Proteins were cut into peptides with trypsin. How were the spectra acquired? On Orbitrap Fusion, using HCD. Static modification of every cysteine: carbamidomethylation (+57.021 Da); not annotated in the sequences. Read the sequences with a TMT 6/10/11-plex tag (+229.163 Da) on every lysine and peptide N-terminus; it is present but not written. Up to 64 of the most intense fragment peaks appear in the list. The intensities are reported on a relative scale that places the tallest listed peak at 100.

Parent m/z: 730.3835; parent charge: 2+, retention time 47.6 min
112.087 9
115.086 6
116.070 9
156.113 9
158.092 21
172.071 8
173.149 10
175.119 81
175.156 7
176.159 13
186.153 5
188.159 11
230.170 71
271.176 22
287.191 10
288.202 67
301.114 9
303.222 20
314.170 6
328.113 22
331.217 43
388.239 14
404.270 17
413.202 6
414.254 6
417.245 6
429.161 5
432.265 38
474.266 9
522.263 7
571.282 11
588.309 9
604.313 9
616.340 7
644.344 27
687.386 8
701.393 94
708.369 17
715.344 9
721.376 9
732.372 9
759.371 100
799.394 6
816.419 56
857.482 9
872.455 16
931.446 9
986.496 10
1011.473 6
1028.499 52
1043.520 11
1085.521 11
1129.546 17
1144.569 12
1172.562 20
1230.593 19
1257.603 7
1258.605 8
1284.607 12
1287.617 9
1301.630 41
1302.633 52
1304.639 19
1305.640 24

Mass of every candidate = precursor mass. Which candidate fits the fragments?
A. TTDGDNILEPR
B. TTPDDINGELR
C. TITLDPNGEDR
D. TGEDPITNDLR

TTPDDINGELR (B).

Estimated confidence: 99%
Fragment assignments: 112.09 immonium R-NH3 | 158.09 y1-NH3 | 172.07 int NG | 175.12 y1 | 230.17 whole tag | 271.18 y2-NH3 | 288.20 y2 | 301.11 int NGE | 303.22 a1 | 328.11 int PDD | 331.22 b1 | 404.27 a2 | 414.25 b2-H2O | 417.25 y3 | 429.16 int TPDD | 432.27 b2 | 474.27 y4 | 571.28 y5-NH3 | 588.31 y5 | 644.34 b4 | 701.39 y6 | 721.38 precursor-H2O^2 | 759.37 b5 | 799.39 y7-NH3 | 816.42 y7 | 872.46 b6 | 931.45 y8 | 986.50 b7 | 1011.47 y9-NH3 | 1028.50 y9 | 1043.52 b8 | 1129.55 y10 | 1144.57 a9 | 1172.56 b9